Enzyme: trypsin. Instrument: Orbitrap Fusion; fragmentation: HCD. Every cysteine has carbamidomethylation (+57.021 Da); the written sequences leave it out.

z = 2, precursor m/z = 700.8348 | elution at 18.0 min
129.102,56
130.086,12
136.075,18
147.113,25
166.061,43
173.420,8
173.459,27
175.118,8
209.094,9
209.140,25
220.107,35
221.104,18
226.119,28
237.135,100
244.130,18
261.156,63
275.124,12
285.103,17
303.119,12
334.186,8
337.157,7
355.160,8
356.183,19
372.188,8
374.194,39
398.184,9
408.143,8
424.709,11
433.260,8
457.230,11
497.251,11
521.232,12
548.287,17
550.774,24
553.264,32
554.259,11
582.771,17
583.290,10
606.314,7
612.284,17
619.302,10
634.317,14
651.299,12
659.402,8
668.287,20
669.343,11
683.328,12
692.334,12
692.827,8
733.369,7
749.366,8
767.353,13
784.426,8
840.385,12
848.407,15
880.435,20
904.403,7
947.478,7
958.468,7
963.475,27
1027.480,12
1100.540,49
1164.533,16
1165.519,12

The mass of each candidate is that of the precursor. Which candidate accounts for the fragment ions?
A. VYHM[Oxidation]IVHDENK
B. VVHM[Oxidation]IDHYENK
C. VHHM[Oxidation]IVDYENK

Chosen: C (VHHM[Oxidation]IVDYENK). Series b and y, matched ions: 3 for A, 7 for B and 17 for C.

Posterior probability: 99%
Marked peaks:
- y1+, 147.113
- y2+, 261.156
- y4+, 553.264
- y5+, 668.287
- y6+, 767.353
- y7+, 880.435
- y8+, 1027.480
- y9+, 1164.533
- y9++, 582.771
- y10++, 651.299
- b2+, 237.135
- b3+, 374.194
- b4+, 521.232
- b5+, 634.317
- b6+, 733.369
- b7+, 848.407
- b7++, 424.709
- y1-H2O+, 129.102
- y1-NH3+, 130.086
- y2-NH3+, 244.130
- y3-H2O+, 372.188
- y8-CH4SO+, 963.475
- y9-CH4SO+, 1100.540
- y9-CH4SO++, 550.774
- y10-CH4SO++, 619.302
- b3-H2O+, 356.183
- b4-CH4SO+, 457.230
- b8-CH4SO+, 947.478
- a2+, 209.140
- a5+, 606.314
- int HH, 275.124
- int HM[Oxidation], 285.103
- int HM[Oxidation]I, 398.184
- int DYE, 408.143
- int HM[Oxidation]IV, 497.251
- imm. Y, 136.075